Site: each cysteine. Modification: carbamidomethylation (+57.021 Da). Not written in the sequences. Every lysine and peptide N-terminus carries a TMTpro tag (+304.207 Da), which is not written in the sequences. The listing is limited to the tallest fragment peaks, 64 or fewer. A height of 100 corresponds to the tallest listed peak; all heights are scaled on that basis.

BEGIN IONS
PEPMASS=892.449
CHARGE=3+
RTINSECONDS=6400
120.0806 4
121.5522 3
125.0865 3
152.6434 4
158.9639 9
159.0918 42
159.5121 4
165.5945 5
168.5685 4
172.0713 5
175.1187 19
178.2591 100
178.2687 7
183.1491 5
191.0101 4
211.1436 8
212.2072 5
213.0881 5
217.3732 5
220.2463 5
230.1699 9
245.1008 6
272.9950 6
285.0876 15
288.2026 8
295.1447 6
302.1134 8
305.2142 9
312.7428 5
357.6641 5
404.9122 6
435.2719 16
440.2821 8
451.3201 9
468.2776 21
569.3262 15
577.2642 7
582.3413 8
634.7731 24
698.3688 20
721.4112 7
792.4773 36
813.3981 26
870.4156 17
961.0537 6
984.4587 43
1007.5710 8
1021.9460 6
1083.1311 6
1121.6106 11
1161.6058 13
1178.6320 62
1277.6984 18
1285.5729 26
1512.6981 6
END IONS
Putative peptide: YTEDGNWDLVGNNTPIFFIR
Confidence: almost certain, 99%
Mods: only the fixed ones
Formula: C117[13C]7H180N28[15N]2O36
Monoisotopic mass: 2674.3352 Da
Matched intensity: 62%
Bond coverage: 16 of 19
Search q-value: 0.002
Neutral mass: 2674.325 Da
Labelled peaks:
- 1178.6320: y10
- 984.4587: b6
- 159.0918: immonium W
- 792.4773: y6
- 813.3981: b4
- 1285.5729: b8
- 468.2776: b1
- 698.3688: b3
- 175.1187: y1
- 1277.6984: y11
- 870.4156: b5
- 435.2719: y3
- 569.3262: b2
- 1161.6058: y10-NH3
- 1121.6106: y9
- 305.2142: cleaved tag
- 582.3413: y4
- 1007.5710: y8
- 440.2821: a1
- 302.1134: internal WD
- 211.1436: internal PI
- 288.2026: y2
- 295.1447: internal FF
- 172.0713: internal GN
- 183.1491: internal PI-CO
- 120.0806: immonium F

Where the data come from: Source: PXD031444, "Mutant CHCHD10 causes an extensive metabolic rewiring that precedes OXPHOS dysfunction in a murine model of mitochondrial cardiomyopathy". The sample is from Mus musculus. Experimental condition: material: heart. Protein digestion was performed with trypsin. Acquisition: HCD on Orbitrap Fusion Lumos.